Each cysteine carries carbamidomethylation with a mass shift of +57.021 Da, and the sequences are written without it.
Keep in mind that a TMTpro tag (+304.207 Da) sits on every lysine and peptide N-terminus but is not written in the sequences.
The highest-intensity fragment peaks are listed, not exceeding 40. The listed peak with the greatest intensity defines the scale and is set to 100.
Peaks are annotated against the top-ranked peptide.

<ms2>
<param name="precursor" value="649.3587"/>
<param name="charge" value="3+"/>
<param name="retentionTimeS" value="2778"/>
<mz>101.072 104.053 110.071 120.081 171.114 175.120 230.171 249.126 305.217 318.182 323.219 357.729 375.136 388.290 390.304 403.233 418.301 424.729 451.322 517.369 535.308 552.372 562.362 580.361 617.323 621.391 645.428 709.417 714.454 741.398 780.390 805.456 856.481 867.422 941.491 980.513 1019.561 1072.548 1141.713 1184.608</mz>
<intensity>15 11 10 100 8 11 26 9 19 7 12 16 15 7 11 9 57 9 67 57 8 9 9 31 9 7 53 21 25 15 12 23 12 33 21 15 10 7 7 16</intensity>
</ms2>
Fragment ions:
101.072	imm(Q)
120.081	imm(F)
305.217	cleaved tag
375.136	int(CVD)
390.304	a(1)
418.301	b(1)
451.322	y(1)
517.369	b(2)
562.362	y(2)-18
580.361	y(2)
645.428	b(3)
709.417	y(3)
805.456	b(4)
856.481	y(4)
1019.561	b(6)
Top candidate: LVQCVDAFEEK [99%]
Chemical formula: C74[13C]14H142N16[15N]4O26S | Error: +3.4 ppm | Explained intensity: 61% | Bond coverage: 9 of 10 | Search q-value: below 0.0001 | Protein match: Myosin light chain kinase, smooth muscle (Mylk, Q6PDN3) | Residues: 1543-1553 | Observed mass: 1945.054 Da | Stretches of unproven order: V5-D6

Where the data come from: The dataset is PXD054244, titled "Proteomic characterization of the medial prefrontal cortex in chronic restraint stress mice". Species: Mus musculus. The sample: material: medial prefrontal cortex. Enzymatic digestion was performed using trypsin. The instrument was Orbitrap Fusion Lumos.